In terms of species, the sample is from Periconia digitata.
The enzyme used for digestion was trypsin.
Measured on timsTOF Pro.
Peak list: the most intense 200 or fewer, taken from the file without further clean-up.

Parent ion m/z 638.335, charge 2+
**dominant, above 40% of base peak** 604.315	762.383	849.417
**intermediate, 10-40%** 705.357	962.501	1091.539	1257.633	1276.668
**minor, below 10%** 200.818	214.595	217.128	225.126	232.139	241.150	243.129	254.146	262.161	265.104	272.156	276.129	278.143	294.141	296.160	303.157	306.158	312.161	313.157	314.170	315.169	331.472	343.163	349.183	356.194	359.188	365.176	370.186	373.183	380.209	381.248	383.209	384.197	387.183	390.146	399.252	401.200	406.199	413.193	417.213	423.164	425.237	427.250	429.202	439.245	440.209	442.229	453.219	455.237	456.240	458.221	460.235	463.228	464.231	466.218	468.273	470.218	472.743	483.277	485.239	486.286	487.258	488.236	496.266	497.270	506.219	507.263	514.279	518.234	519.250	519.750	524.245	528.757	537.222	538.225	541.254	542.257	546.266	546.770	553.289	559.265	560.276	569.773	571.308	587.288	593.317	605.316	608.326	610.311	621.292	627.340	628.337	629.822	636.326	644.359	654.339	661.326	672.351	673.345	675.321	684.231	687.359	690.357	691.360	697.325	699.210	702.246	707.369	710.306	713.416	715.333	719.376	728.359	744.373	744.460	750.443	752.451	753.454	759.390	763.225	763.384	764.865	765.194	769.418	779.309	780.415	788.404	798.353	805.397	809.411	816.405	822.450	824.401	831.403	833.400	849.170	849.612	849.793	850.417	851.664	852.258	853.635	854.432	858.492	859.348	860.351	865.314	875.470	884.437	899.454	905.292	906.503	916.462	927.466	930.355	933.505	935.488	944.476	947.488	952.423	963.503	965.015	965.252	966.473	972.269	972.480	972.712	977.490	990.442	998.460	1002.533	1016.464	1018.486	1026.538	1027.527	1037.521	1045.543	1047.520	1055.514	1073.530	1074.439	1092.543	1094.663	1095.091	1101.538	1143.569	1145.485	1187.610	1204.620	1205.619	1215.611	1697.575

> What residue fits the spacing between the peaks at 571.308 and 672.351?
Spacing 101.043 -> threonine (T), residue mass 101.048.

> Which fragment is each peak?
232.139: y2 | 296.160: b3-18 | 314.170: b3 | 343.163: y3-17 | 359.188: internal LSGT | 373.183: y7-17^2+ | 387.183: internal ELSG | 427.250: b4 | 472.743: y9-18^2+ | 486.286: a5 | 496.266: b5-18 | 497.270: b5-18 isotope | 507.263: y4 | 514.279: b5 | 546.266: y10^2+ | 553.289: b6-18 | 571.308: b6 | 587.288: y5-17 | 604.315: y5 | 605.316: y5 isotope | 629.822: precursor-17^2+ | 644.359: a7 | 654.339: b7-18 | 672.351: b7 | 687.359: y6-18 | 705.357: y6 | 744.373: y7-18 | 762.383: y7 | 763.384: y7 isotope | 769.418: b8 | 831.403: y8-18 | 849.417: y8 | 850.417: y8 isotope | 916.462: b9 | 944.476: y9-18 | 962.501: y9 | 963.503: y9 isotope | 1073.530: y10-18 | 1091.539: y10 | 1092.543: y10 isotope | 1101.538: b11 | 1187.610: y11-17 | 1204.620: y11 | 1205.619: y11 isotope

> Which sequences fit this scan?
ALELSGTPFQGR
How sure: 0.99

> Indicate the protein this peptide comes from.
RRM domain-containing protein (PDIGIT_LOCUS14108, A0A9W4UUE4), residues 138 to 149.

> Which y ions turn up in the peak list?
y2, y4, y5, y6, y7, y8, y9, y10 and y11.